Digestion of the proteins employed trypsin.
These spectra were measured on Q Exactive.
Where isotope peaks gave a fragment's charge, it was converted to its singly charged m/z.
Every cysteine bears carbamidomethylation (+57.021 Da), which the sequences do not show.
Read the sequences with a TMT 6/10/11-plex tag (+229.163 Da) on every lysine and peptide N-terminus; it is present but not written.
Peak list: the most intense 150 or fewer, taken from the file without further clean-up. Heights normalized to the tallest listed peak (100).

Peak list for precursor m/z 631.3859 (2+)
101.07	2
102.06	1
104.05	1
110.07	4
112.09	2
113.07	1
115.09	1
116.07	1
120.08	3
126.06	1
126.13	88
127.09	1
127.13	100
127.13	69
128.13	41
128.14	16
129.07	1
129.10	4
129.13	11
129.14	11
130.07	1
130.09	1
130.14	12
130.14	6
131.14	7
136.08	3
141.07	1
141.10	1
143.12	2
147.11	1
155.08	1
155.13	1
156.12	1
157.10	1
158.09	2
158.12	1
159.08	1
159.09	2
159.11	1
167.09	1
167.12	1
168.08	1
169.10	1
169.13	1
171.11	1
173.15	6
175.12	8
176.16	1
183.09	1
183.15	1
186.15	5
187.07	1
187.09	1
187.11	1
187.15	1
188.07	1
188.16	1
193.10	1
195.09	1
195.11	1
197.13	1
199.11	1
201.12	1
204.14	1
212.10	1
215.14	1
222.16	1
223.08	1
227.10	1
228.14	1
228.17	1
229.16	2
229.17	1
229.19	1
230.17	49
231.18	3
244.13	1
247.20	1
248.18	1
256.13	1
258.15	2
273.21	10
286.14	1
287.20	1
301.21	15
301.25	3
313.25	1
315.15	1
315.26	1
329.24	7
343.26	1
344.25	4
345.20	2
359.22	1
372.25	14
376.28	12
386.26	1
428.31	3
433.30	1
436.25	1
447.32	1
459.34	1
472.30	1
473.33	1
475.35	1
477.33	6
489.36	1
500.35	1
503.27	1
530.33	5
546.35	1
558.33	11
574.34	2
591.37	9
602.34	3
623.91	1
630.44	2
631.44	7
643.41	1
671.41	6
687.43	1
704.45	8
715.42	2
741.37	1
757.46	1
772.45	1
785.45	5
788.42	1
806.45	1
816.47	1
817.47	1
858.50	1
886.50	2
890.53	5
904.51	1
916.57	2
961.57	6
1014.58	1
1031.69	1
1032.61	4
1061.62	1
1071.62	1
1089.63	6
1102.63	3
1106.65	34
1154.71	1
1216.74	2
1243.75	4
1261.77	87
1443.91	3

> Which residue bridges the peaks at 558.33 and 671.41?
For a gap of 113.08, the match is leucine or isoleucine (L/I), with residue mass 113.08.

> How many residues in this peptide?
7 residues long.

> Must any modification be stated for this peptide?
No reportable modification.

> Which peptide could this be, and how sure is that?
AAWLNTK - confident

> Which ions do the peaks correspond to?
126.13 = reporter, 127.13 = reporter, 127.13 = reporter, 128.13 = reporter, 128.14 = reporter, 129.13 = reporter, 129.14 = reporter, 130.14 = reporter, 130.14 = reporter, 131.14 = reporter, 159.09 = Imm-W, 230.17 = tag ion, 231.18 = tag ion M+1, 273.21 = a1, 301.21 = b1, 344.25 = a2, 372.25 = b2, 376.28 = y1, 477.33 = y2, 530.33 = a3, 558.33 = b3, 574.34 = y3-NH3, 591.37 = y3, 643.41 = a4, 671.41 = b4, 687.43 = y4-NH3, 704.45 = y4, 757.46 = a5, 785.45 = b5, 858.50 = a6, 886.50 = b6, 890.53 = y5, 961.57 = y6, 1261.77 = p

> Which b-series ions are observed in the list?
b1, b2, b3, b4, b5 and b6.

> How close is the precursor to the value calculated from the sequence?
A theoretical m/z of 631.3871 puts the error at -1.9 ppm.

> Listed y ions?
y1, y2, y3, y4, y5 and y6.

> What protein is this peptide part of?
Amidohydrolase (E6A55_31655, A0AAF1D4P8), residues 169 to 175; number of other genes with the same peptide: 1.